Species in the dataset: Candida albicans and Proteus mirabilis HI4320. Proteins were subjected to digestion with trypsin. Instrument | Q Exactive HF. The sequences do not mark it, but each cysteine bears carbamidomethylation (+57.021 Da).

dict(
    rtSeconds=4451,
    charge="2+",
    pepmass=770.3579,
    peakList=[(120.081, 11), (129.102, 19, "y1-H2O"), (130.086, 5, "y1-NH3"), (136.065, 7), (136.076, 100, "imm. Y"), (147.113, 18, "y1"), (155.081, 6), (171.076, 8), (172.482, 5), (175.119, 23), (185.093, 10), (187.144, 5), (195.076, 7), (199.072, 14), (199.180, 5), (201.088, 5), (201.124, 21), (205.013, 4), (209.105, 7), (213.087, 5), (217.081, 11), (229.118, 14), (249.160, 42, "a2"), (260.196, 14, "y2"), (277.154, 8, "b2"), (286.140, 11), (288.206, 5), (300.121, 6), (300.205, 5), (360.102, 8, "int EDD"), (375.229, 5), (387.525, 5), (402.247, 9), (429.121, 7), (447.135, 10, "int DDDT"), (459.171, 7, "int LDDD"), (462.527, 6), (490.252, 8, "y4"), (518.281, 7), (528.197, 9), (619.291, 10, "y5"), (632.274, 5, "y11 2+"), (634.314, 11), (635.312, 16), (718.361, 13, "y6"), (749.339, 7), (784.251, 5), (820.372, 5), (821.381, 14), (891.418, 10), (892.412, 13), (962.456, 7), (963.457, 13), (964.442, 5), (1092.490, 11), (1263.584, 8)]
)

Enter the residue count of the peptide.
Residue count: 13.

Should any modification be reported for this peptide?
No, none to report.

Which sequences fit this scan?
YLDDDTVVEDDIK
Estimated probability: 99%
Another precursor seems to contribute: ETSEEAAADCWLR (2+), giving 175.12 -> y1, 634.31 -> y4, 749.34 -> y5, 820.37 -> y6, 891.42 -> y7, 962.46 -> y8